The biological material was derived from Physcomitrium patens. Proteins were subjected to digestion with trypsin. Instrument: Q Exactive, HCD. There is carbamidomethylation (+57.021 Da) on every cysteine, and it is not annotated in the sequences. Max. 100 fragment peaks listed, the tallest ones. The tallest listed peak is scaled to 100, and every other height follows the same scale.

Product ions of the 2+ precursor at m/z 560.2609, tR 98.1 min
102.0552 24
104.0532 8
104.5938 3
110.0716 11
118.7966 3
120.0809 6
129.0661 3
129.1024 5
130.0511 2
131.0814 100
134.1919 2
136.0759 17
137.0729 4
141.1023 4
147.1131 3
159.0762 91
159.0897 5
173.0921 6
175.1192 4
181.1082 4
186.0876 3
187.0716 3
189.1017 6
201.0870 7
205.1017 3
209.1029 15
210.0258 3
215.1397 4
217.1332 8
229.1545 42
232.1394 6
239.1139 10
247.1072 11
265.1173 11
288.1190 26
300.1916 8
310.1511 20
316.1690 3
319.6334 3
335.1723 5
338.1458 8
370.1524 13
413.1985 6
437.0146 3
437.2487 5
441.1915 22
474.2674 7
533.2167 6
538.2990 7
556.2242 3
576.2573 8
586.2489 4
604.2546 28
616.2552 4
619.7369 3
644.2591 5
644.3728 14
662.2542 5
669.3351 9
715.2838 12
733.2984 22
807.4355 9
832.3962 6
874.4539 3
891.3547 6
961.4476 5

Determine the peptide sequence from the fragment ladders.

Converting the precursor at m/z 560.2609 (2+) to neutral mass gives 1118.507 Da.

y series (read from the C-terminus; start 19.018, water plus a proton):
y2 229.1545: +210.1367 = perhaps L/I + P (order unknown)
y3 300.1916: +71.0371 = A
y4 437.2487: +137.0571 = H
y5 538.2990: +101.0503 = T
y6 669.3351: +131.0361 = M
y7 832.3962: +163.0611 = Y
y8 961.4476: +129.0514 = E
From the end of the y ladder to the whole peptide (MH+): 158.07 = perhaps A + S, or G + T (order unknown)

We read the b series from the N-terminus, starting from a proton (1.007):
b2 159.0762: +158.0689 = perhaps A + S, or G + T (order unknown)
b3 288.1190: +129.0428 = E
b 891.3547: +603.2357 = residues not identified by this step
What remains between the final b ion and the whole peptide (MH+, less water)? 210.15 = perhaps L/I + P (order unknown)

Together the steps give {158.0689}EYMTHA{210.1367}, with each open stretch written as its mass.

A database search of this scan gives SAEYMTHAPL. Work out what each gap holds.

The gap of 158.0689 is SA, calculated 158.069.
The gap of 210.1367 is PL, calculated 210.137.
The peptide's calculated mass is 1118.507 Da.

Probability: 0.99
Ions assigned: 102.0552 [Imm-E], 104.0532 [Imm-M], 110.0716 [Imm-H], 131.0814 [a2], 136.0759 [Imm-Y], 159.0762 [b2], 173.0921 [internal AE-CO], 181.1082 [internal HA-CO], 201.0870 [internal AE], 209.1029 [internal HA], 229.1545 [y2], 239.1139 [internal TH], 288.1190 [b3], 300.1916 [y3], 310.1511 [internal THA], 335.1723 [y6 2+], 370.1524 [internal MTH], 437.2487 [y4], 441.1915 [internal MTHA], 533.2167 [internal YMTH], 538.2990 [y5], 669.3351 [y6], 832.3962 [y7], 891.3547 [b8], 961.4476 [y8]